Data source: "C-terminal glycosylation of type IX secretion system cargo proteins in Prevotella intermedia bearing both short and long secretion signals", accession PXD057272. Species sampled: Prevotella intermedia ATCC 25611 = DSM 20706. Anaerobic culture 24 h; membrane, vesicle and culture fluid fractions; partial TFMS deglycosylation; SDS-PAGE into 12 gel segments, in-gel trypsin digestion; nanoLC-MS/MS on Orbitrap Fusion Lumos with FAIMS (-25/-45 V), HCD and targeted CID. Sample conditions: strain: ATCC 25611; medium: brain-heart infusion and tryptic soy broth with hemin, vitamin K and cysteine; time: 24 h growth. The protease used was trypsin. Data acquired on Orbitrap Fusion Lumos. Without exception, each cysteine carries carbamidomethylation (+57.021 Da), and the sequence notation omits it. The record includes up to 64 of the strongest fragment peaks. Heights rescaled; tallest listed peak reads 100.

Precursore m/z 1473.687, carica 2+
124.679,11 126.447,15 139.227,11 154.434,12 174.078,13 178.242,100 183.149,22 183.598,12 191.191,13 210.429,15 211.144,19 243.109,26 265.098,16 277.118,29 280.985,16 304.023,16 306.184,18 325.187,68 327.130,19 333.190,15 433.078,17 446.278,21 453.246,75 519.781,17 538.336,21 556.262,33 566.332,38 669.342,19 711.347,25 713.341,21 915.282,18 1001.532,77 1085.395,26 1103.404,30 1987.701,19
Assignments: y2 at 333.190; y3 at 446.278; y8 at 1001.532; b2 at 277.118; b6-H2O at 711.347
Match: EFPINQIPNDWEGM[Oxidation]DAAPESLEIWK picked at isotope +1 (tentative, 40%); alternatively EFPINQIPDDWEGM[Oxidation]DAAPESLEIWK (speculative, 20%)
Measured neutral mass: 2945.359 Da (M+1 peak)